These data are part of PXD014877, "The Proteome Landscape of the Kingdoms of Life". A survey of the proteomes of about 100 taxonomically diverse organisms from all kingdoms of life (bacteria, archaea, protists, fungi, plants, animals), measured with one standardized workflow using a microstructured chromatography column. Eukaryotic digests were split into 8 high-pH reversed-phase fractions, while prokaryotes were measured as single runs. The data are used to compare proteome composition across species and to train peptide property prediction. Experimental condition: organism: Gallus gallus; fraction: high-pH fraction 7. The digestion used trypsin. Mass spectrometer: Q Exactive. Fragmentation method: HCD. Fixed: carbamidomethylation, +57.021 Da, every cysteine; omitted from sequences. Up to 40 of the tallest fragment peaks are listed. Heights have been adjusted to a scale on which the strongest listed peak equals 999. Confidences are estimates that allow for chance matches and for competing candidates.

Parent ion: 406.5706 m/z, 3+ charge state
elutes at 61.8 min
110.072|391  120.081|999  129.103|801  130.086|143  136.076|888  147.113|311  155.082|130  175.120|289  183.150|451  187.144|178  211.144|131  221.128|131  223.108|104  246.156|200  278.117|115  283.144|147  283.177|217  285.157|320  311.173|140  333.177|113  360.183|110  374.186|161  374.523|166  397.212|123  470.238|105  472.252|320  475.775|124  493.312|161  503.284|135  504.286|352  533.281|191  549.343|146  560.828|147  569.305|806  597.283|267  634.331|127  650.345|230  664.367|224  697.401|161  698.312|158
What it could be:
#1 PLGPGVKPPEAR, probability 0.99
Modifications: none; Formula: C55H92N16O15; Calculated mass: 1216.6928 Da; Precursor error: -2.3 ppm; Cleavage: one end was not made by the enzyme
Ions assigned:
ion	m/z
y1	175.120
y2	246.156
y4	472.252
y5	569.305
y5²⁺	285.157
y6	697.401
y9²⁺	475.775
y10²⁺	504.286
y11²⁺	560.828
b2	211.144
a2	183.150
int GPGV	311.173